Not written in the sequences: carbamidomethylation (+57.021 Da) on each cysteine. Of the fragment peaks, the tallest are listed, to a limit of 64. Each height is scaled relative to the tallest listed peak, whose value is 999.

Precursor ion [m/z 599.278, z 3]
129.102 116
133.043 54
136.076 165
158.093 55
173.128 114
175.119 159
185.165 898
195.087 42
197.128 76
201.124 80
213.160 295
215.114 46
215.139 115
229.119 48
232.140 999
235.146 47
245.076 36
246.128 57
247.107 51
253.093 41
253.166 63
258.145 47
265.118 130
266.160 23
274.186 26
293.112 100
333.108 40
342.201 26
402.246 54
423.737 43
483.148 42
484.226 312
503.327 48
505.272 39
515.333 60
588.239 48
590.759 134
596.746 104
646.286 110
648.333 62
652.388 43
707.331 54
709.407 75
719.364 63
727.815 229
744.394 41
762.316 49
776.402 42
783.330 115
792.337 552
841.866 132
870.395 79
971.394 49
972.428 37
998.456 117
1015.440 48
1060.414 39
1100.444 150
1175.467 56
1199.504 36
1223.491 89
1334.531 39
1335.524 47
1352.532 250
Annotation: y1 at 175.119 | y2 at 232.140 | y4 at 484.226 | y9^2+ at 596.746 | y10^2+ at 646.286 | y11^2+ at 727.815 | y12^2+ at 792.337 | y13^2+ at 841.866 | b2 at 213.160 | b3 at 342.201 | y1-NH3 at 158.093 | y2-NH3 at 215.114 | y8-NH3 at 1015.440 | y9-NH3 at 1175.467 | y9-NH3^2+ at 588.239 | y12-H2O^2+ at 783.330 | a2 at 185.165 | int VE-CO at 201.124 | int VE at 229.119 | int DH at 253.093 | int EY-CO at 265.118 | int EY at 293.112 | imm(C(cam)) at 133.043 | imm(Y) at 136.076
ID: LVEYVCNYRDHDGR, 0.99
PTMs: only the fixed ones | Monoisotopic mass: 1794.8108 Da | Explained intensity: 65% | Source protein: Uncharacterized protein (DPMN_145644, A0A9D4J1D9) | Order not fixed by the main ion series: C6-D10, H11-D12

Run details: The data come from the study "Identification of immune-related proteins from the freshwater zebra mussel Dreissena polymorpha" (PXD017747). The sample derives from Dreissena polymorpha. The digesting enzyme was trypsin. The measurements were made on Q Exactive HF.